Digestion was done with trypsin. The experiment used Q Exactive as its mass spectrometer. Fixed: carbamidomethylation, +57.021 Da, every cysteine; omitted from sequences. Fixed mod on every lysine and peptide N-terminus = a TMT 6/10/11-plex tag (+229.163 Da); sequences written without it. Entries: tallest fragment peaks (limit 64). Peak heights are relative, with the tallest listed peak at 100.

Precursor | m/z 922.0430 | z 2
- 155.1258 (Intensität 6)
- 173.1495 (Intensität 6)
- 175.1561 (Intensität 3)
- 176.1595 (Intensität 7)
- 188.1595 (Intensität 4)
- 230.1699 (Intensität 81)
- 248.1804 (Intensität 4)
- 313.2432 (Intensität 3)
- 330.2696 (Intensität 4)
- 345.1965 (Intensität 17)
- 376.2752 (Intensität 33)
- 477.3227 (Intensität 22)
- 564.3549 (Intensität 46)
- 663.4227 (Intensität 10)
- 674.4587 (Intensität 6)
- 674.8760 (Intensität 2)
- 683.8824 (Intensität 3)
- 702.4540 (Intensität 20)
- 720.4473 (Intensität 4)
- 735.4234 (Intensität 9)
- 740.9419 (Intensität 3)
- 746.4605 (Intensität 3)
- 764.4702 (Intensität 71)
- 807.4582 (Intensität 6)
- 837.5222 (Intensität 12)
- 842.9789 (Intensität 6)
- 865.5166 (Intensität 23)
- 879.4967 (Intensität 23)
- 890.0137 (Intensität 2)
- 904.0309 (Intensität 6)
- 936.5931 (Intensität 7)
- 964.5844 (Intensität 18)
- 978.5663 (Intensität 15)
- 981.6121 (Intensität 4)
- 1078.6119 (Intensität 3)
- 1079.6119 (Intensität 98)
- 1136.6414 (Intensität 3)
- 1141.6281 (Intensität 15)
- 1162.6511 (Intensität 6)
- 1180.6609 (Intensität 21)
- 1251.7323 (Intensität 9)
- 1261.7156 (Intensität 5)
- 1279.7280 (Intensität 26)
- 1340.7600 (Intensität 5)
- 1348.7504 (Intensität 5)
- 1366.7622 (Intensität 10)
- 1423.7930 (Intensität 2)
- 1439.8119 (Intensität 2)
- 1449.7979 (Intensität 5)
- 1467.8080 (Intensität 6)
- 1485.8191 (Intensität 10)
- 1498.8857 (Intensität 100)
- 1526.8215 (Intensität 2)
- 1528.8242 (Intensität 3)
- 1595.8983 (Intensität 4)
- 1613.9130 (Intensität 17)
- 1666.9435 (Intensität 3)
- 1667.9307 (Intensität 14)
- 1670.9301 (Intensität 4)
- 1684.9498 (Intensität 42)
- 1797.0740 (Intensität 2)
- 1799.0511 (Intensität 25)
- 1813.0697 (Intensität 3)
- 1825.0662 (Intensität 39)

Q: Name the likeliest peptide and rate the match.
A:
* DKYVDTVSTK [almost certain, 99%]

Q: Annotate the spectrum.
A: y1 at 376.28; y2 at 477.32; y3 at 564.35; y4 at 663.42; y5 at 764.47; y6 at 879.50; y7 at 978.57; y8 at 1141.63; y9 at 1498.89; b1 at 345.20; b2 at 702.45; b3 at 865.52; b4 at 964.58; b5 at 1079.61; b6 at 1180.66; b7 at 1279.73; b8 at 1366.76; b8++ at 683.88; b9 at 1467.81; y5-H2O at 746.46; y9-H2O++ at 740.94; b6-H2O at 1162.65; b7-H2O at 1261.72; b8-H2O at 1348.75; b8-H2O++ at 674.88; b9-H2O at 1449.80; a2 at 674.46; a3 at 837.52; a4 at 936.59; a7 at 1251.73; a9 at 1439.81; KYVD internal at 735.42; whole tag at 230.17

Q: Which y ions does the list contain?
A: y1, y2, y3, y4, y5, y6, y7, y8 and y9.

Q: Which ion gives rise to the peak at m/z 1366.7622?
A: m/z 1366.7622 is b8: the first 8 residues (DKYVDTVS), charge 1+.

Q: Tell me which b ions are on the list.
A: b1, b2, b3, b4, b5, b6, b7, b8 and b9.